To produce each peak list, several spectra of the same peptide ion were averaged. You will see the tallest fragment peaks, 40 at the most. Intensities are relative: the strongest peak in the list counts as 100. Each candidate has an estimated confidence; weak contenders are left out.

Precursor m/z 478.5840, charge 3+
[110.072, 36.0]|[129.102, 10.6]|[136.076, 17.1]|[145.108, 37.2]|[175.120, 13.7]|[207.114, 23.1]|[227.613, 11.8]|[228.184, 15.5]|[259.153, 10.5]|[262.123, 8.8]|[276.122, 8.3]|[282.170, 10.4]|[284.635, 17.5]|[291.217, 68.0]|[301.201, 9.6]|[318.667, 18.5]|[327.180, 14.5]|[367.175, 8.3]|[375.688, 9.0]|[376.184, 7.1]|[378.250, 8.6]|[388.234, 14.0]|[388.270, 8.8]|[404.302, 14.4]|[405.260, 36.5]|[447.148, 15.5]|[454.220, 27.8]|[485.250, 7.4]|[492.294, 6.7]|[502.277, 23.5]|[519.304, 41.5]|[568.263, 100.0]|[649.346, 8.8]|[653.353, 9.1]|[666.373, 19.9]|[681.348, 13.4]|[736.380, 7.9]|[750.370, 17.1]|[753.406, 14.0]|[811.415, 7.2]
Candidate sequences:
1. [iTRAQ4plex]-HGDNISFNNK[iTRAQ4plex] (0.99)
PTMs: an iTRAQ 4-plex tag on the N-terminus and an iTRAQ 4-plex tag on K10 | Molecular formula: C56[13C]6H96N18[15N]2O19 | Monoisotopic mass: 1432.7303 Da | Backbone bonds with an ion: 8 of 9 | Residues the ladder does not order: G2-D3
Peaks accounted for: Imm-H = 110.072; cleaved tag = 145.108; b(3)²⁺ = 227.613; int FN = 262.123; b(4)-NH3²⁺ = 276.122; b(1) = 282.170; b(4)²⁺ = 284.635; y(1) = 291.217; b(6)-H2O²⁺ = 375.688; b(6)-NH3²⁺ = 376.184; y(2)-NH3 = 388.234; y(2) = 405.260; b(3) = 454.220; y(3)-NH3 = 502.277; y(3) = 519.304; b(4) = 568.263; y(4)-NH3 = 649.346; a(5) = 653.353; y(4) = 666.373; b(5) = 681.348; y(5)-NH3 = 736.380; b(6)-H2O = 750.370; y(5) = 753.406

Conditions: The origin of the sample is Plasmodium falciparum. Fragmented using HCD.